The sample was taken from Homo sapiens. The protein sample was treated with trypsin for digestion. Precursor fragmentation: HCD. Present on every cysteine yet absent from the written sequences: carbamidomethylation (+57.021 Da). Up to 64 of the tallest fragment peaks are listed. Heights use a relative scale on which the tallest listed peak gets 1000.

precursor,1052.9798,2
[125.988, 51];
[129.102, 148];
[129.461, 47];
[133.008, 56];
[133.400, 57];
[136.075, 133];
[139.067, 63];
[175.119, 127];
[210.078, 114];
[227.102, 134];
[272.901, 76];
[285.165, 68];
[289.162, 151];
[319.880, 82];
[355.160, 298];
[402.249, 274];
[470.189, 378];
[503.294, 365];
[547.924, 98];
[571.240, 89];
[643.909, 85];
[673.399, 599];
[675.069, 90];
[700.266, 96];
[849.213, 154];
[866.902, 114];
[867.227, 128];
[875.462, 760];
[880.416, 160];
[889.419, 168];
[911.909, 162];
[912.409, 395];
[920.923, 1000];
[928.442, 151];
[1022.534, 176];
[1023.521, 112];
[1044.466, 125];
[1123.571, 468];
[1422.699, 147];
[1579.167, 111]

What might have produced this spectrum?
YTPEQDTM(+15.99)TFSDGLTLNR
Match confidence: 0.99

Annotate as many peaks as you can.
175.12: y1; 289.16: y2; 402.25: y3; 503.29: y4; 673.40: y6; 875.46: y8; 1022.53: y9; 1123.57: y10; 920.92: y16^2+; 911.91: y16-18^2+; 912.41: y16-17^2+; 1044.47: precursor-17^2+; 227.10: internal PE; 355.16: internal PEQ; 470.19: internal PEQD; 571.24: internal PEQDT; 136.08: Y immonium